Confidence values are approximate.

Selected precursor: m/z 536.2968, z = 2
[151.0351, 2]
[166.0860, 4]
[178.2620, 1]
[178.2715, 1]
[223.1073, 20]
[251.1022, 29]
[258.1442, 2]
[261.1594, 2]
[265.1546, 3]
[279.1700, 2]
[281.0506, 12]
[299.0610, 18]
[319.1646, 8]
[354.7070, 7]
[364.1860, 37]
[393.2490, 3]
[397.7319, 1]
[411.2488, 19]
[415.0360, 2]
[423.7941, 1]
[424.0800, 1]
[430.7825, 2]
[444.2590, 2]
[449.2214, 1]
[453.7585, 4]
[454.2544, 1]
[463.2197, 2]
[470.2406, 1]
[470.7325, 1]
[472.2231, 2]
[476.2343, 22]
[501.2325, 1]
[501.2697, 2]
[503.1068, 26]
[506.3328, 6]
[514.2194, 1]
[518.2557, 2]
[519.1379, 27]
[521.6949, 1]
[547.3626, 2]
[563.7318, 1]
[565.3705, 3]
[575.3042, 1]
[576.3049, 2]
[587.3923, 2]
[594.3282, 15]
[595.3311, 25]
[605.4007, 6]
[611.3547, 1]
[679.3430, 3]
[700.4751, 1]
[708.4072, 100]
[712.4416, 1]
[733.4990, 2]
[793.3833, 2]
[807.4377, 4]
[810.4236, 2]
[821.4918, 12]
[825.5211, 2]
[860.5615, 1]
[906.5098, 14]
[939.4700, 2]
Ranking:
1. SYLPAFKVF | very high, 99%
Theoretical neutral mass: 1070.5801 Da
Error: -1.0 ppm
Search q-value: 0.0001
Protein match: Glycogenin-1 (GYG1, P46976)
Residues: 196-204
Organism: Homo sapiens
Peak identities: y(6) = 708.4072, b(3) = 364.1860, b(2) = 251.1022, a(2) = 223.1073, y(7) 2+ = 411.2488, y(5)-NH3 = 594.3282, b(8) = 906.5098, y(7) = 821.4918, y(6) 2+ = 354.7070, y(1) = 166.0860, b(7) = 807.4377, b(8) 2+ = 453.7585, b(6) = 679.3430, y(3) = 393.2490, y(2) = 265.1546, internal-PAFK = 444.2590, y(5) = 611.3547

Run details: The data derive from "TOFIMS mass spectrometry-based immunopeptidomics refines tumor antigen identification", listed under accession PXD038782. The biological material was derived from Homo sapiens. Peptides analyzed as is, no protease digest. Fragment ions were generated by CID.